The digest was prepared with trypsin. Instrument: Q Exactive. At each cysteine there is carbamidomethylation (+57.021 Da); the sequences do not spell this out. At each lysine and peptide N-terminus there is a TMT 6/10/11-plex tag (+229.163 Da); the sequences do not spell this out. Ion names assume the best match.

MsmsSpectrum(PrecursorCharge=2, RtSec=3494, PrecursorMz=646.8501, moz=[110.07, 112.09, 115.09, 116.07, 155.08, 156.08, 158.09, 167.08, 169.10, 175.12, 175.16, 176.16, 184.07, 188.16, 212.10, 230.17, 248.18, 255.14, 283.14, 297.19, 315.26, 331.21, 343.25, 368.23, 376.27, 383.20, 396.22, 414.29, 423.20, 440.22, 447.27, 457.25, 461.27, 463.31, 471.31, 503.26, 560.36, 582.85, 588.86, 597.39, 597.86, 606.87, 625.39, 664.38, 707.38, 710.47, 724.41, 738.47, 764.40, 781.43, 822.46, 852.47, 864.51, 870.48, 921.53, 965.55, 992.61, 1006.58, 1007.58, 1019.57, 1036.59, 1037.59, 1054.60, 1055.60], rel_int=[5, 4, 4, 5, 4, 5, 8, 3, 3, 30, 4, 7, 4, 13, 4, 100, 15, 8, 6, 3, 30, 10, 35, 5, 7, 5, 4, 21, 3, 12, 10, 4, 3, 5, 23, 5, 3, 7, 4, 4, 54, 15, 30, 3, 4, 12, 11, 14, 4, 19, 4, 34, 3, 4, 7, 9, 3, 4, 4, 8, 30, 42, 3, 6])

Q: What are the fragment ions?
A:
| m/z | ion |
|---|---|
| 230.17 | whole tag |
| 597.86 | precursor-98^2 |
| 343.25 | b1 |
| 852.47 | y10-98 |
| 315.26 | a1 |
| 625.39 | b5 |
| 175.12 | y1 |
| 471.31 | b3 |
| 414.29 | b2 |
| 781.43 | y9-98 |
| 738.47 | b6 |
| 710.47 | a6 |
| 724.41 | y8-98 |
| 331.21 | y3 |
| 158.09 | y1-17 |
| 921.53 | b9-98 |
| 283.14 | int AGPG |
| 155.08 | int GP |
| 112.09 | imm. R-17 |
| 457.25 | y5-98 |
| 597.39 | a5 |
| 212.10 | int GPG |
| 864.51 | b8-98 |

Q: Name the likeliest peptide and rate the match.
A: {"IAGPGLGS[Phospho]GVR": "high, 99%"}

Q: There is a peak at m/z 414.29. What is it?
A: Ion b2 is the peak at m/z 414.29: the first 2 residues (IA), charge 1+.

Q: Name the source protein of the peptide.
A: Filamin-B (FLNB, O75369), residues 1426 to 1436.